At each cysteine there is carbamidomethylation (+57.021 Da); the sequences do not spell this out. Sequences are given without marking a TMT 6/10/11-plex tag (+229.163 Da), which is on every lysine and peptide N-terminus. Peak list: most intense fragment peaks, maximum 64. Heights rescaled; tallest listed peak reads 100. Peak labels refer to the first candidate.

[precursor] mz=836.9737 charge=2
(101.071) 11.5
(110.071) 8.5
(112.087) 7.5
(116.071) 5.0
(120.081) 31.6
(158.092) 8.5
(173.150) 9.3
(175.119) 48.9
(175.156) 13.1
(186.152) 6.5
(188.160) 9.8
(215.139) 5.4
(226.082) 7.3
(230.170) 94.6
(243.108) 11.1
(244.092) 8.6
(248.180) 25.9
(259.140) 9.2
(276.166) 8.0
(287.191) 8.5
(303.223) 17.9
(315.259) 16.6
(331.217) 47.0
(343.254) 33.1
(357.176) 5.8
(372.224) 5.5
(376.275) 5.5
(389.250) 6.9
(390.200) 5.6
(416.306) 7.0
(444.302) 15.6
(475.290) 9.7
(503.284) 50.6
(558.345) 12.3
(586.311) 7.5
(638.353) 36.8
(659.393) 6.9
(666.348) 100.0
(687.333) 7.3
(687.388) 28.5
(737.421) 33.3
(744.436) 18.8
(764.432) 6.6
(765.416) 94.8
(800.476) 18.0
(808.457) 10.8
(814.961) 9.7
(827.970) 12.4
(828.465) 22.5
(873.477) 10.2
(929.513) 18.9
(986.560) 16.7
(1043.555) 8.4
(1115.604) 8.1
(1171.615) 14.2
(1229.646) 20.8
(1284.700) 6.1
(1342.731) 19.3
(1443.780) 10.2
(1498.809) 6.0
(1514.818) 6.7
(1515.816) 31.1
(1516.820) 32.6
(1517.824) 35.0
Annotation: y1 +R at 175.119 | y2 +T at 276.166 | y3 +L at 389.250 | y6 +NQI at 744.436 | y7 +E at 873.477 | y8 +I at 986.560 | y9 +E at 1115.604 | y10 +N at 1229.646 | y11 +I at 1342.731 | b1 +T at 331.217 | b2 +I at 444.302 | b3 +N at 558.345 | b4 +E at 687.388 | b5 +I at 800.476 | b6 +E at 929.513 | b7 +N at 1043.555 | b8 +Q at 1171.615 | b9 +I at 1284.700 | y1-NH3 at 158.092 | y2-NH3 at 259.140 | y3-NH3 at 372.224 | a1 at 303.223 | a2 at 416.306 | a4 at 659.393 | p-H2O^2+ at 827.970 | p-NH3^2+ at 828.465 | internal-INE at 357.176 | Q immonium at 101.071 | R-NH3 immonium at 112.087 | whole tag at 230.170
Possible peptides: {"TINEIENQILTR": "very high"}
Modifications: only the fixed ones
Elemental formula: C69[13C]4H126N19[15N]O24
Taxon: Oreochromis niloticus
Residues whose order the peaks leave open: none

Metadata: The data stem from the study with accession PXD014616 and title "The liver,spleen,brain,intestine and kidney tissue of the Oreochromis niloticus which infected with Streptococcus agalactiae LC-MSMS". Sample source (organism): Oreochromis niloticus niloticus. Peptides were generated by digestion with trypsin. Tandem mass spectra were obtained on Q Exactive by means of HCD fragmentation.